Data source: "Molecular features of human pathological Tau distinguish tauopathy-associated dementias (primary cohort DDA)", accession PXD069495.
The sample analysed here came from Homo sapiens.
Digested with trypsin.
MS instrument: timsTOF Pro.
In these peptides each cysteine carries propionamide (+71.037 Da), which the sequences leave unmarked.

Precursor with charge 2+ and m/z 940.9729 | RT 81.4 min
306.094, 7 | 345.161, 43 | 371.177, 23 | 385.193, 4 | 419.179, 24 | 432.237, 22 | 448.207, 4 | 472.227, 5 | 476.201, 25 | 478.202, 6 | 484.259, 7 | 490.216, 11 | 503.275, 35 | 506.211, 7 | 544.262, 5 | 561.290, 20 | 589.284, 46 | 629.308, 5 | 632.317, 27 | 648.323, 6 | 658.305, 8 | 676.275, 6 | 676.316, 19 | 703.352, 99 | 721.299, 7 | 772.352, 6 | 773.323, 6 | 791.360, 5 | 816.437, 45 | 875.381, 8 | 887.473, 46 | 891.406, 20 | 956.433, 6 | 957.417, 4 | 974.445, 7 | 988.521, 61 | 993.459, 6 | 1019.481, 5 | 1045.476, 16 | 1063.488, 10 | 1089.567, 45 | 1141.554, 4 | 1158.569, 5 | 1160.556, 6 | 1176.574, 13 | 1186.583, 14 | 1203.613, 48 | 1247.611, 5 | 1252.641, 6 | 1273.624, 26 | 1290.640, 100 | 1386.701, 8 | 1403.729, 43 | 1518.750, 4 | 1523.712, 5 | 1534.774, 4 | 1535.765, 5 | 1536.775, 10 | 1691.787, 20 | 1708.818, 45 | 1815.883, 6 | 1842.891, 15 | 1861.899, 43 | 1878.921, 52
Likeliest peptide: AVCM(ox)LSNTTAVAEAWAR - fair; AVCMLSNTTAVAEAW(ox)AR - speculative
The site of the modification is ambiguous.
Protein's organism: Homo sapiens | Precursor neutral mass: 1879.931 Da
Peaks accounted for, assuming the first:
306.094, 7 [none] | 345.161, 43 [b3] | 371.177, 23 [none] | 385.193, 4 [none] | 419.179, 24 [none] | 432.237, 22 [y3] | 448.207, 4 [none] | 472.227, 5 [none] | 476.201, 25 [none] | 478.202, 6 [none] | 484.259, 7 [none] | 490.216, 11 [none] | 503.275, 35 [y4] | 506.211, 7 [none] | 544.262, 5 [none] | 561.290, 20 [none] | 589.284, 46 [none] | 629.308, 5 [none] | 632.317, 27 [y5] | 648.323, 6 [none] | 658.305, 8 [none] | 676.275, 6 [none] | 676.316, 19 [none] | 703.352, 99 [y6] | 721.299, 7 [none] | 772.352, 6 [none] | 773.323, 6 [none] | 791.360, 5 [none] | 816.437, 45 [none] | 875.381, 8 [none] | 887.473, 46 [none] | 891.406, 20 [none] | 956.433, 6 [none] | 957.417, 4 [none] | 974.445, 7 [none] | 988.521, 61 [none] | 993.459, 6 [none] | 1019.481, 5 [none] | 1045.476, 16 [none] | 1063.488, 10 [none] | 1089.567, 45 [none] | 1141.554, 4 [none] | 1158.569, 5 [none] | 1160.556, 6 [b11-18] | 1176.574, 13 [none] | 1186.583, 14 [none] | 1203.613, 48 [none] | 1247.611, 5 [none] | 1252.641, 6 [none] | 1273.624, 26 [none] | 1290.640, 100 [none] | 1386.701, 8 [none] | 1403.729, 43 [none] | 1518.750, 4 [y14-18] | 1523.712, 5 [none] | 1534.774, 4 [none] | 1535.765, 5 [none] | 1536.775, 10 [none] | 1691.787, 20 [none] | 1708.818, 45 [none] | 1815.883, 6 [none] | 1842.891, 15 [none] | 1861.899, 43 [none] | 1878.921, 52 [none]